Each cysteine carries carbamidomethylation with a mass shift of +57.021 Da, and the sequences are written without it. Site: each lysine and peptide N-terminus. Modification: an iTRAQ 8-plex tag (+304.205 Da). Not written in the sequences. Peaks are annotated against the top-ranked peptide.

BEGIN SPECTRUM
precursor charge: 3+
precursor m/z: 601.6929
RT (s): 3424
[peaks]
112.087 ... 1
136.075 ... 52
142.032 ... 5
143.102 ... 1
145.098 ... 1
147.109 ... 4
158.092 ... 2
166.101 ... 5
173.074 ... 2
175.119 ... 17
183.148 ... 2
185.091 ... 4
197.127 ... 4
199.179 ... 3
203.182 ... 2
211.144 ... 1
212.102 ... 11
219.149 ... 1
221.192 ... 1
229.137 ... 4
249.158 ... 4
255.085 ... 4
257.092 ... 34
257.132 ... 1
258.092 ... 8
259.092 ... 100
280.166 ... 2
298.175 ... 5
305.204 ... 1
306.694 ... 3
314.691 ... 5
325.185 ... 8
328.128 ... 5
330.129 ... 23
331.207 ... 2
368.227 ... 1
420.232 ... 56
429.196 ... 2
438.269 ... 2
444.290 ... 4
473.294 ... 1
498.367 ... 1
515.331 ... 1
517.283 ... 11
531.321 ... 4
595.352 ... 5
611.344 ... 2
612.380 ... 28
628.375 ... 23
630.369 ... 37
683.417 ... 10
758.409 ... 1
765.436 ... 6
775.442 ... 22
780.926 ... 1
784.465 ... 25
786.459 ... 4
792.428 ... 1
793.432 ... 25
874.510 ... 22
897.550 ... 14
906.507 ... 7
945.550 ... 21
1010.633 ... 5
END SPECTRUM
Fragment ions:
  175.119 y1+
  515.331 y4+
  612.380 y5+
  306.694 y5++
  683.417 y6+
  784.465 y7+
  897.550 y8+
  1010.633 y9+
  420.232 b1+
  517.283 b2+
  630.369 b3+
  793.432 b4+
  906.507 b5+
  158.092 y1-NH3+
  595.352 y5-NH3+
  765.436 a4+
  183.148 int PL-CO
  211.144 int PL
  212.102 int PN
  325.185 int PNL
  438.269 int PNLL
  112.087 imm R-NH3
  136.075 imm Y
Match: DPLYILTAPNLLR [firm]
Modifications: only the fixed ones; Chemical formula: C77[13C]7H139N20[15N]O22; Monoisotopic mass: 1802.0609 Da; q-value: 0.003; Neutral mass: 1802.057 Da

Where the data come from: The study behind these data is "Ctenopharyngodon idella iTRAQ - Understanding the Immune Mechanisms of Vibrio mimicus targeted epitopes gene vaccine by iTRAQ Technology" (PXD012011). The sample was obtained from Ctenopharyngodon idella. The proteins underwent trypsin digestion. The mass spectrometer used for acquisition was Q Exactive.